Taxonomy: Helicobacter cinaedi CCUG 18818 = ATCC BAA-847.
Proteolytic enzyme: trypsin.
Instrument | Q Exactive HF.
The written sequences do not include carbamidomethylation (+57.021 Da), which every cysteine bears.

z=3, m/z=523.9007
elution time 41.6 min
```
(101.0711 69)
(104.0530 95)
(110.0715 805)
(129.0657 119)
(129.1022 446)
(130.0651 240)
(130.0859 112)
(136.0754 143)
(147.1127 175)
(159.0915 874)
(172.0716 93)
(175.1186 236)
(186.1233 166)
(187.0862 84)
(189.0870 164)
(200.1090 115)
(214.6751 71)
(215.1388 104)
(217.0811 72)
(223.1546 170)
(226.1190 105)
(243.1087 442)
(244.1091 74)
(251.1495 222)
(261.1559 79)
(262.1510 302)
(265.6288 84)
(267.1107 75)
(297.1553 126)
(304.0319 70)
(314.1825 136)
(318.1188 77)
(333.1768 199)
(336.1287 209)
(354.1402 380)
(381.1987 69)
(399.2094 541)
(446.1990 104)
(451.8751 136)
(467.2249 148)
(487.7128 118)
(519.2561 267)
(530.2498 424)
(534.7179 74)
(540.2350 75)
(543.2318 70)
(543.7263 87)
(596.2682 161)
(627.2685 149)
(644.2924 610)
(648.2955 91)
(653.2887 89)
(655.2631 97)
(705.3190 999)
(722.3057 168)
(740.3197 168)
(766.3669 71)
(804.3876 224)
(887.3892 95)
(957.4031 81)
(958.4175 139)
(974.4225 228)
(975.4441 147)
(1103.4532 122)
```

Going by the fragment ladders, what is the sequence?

The precursor has m/z 523.9007 and charge 3+, which gives a neutral mass of 1568.680 Da.

With water plus a proton (19.018) as the starting point, the y ladder from the C-terminus reads:
y1 175.1186: +156.1008 = R
y2 262.1510: +87.0324 = S
y3 399.2094: +137.0584 = H
y4 530.2498: +131.0404 = M
y5 644.2924: +114.0426 = N
y7 887.3892: +243.0968 = a gap that may be D + Q, or E + N, or G + W (this step gives no order)
y8 974.4225: +87.0333 = S
From the last y ion to the whole peptide (MH+): 595.27 = residues not identified by this step

b ions in order from the N-terminus, measured from a proton (1.007):
b2 217.0811: +216.0738 = a gap that may be D + T, or E + S (this step gives no order)
b3 354.1402: +137.0591 = H
b4 467.2249: +113.0847 = L/I
b5 596.2682: +129.0433 = E
b7 740.3197: +144.0515 = a gap that may be G + S (this step gives no order)

Across the two ladders, b 740.3197 to the complement of y 887.3892: 57.01 = G
Across the two ladders, b 740.3197 to the complement of y 644.2924: 186.08 = W

The steps fix [216.0738]HLESGWNMHSR, where a mass stands for residues that they leave open. L stands for leucine or isoleucine, which have the same mass.

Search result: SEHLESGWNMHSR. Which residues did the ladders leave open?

- SE: calculated 216.075, observed 216.0738
Peptide mass: 1568.679 Da (calculated).

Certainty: near certain, 99%
Assigned peaks:
175.1186	y(1) +R
262.1510	y(2) +S
399.2094	y(3) +H
200.1090	y(3)^2
530.2498	y(4) +M
265.6288	y(4)^2
644.2924	y(5) +N
887.3892	y(7) +GW
974.4225	y(8) +S
487.7128	y(8)^2
451.8751	y(11)^3 +HLE
217.0811	b(2) +SE
354.1402	b(3) +H
467.2249	b(4) +L
596.2682	b(5) +E
740.3197	b(7) +SG
381.1987	y(3)-H2O
627.2685	y(5)-NH3
957.4031	y(8)-NH3
543.2318	y(9)-H2O^2
543.7263	y(9)-NH3^2
336.1287	b(3)-H2O
722.3057	b(7)-H2O
189.0870	a(2)
223.1546	HL-CO internal
244.1091	GW internal
251.1495	HL internal
267.1107	EH internal
104.0530	imm M
110.0715	imm H
159.0915	imm W